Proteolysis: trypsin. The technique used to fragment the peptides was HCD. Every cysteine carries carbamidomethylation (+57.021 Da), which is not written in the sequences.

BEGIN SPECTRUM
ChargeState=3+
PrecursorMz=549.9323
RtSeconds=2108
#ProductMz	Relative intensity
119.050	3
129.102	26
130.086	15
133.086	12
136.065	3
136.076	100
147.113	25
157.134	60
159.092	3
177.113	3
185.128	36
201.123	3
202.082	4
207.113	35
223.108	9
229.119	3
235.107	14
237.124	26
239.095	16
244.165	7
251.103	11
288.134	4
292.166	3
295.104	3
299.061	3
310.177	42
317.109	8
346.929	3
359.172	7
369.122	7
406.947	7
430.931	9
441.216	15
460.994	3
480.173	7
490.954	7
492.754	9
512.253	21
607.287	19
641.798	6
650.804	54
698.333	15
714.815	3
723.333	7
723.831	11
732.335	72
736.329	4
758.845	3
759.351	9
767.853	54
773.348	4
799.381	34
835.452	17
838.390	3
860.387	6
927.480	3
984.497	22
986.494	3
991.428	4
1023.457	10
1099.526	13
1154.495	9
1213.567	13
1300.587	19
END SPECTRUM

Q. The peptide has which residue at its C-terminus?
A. K (lysine).

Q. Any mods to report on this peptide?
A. Nope.

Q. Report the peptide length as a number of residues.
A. The peptide has 14 residues.

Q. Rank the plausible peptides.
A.
1. IAYSNDGKTWAMYK [0.99]

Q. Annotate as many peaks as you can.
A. y1-H2O 129.102 | y1-NH3 130.086 | imm. Y 136.076 | y1 147.113 | a2 157.134 | imm. W 159.092 | b2 185.128 | int(SN) 202.082 | int(AY-CO) 207.113 | int(YS-CO) 223.108 | int(AY) 235.107 | int(YS) 251.103 | int(TW) 288.134 | y2-H2O 292.166 | y2 310.177 | int(SND) 317.109 | int(TWA) 359.172 | y3 441.216 | int(YSND) 480.173 | y8++ 492.754 | y4 512.253 | y10++ 607.287 | y11-H2O++ 641.798 | y11++ 650.804 | y5 698.333 | y12-H2O++ 723.333 | y12-H2O++ isotope 723.831 | y12++ 732.335 | y13-H2O++ 758.845 | y13++ 767.853 | y6 799.381 | y7 927.480 | y8 984.497 | y9 1099.526 | y10 1213.567

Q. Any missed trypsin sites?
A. 1 in total, after K8.

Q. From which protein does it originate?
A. EGF-like repeat and discoidin I-like domain-containing protein 3 (EDIL3, O43854), residues 248 to 261.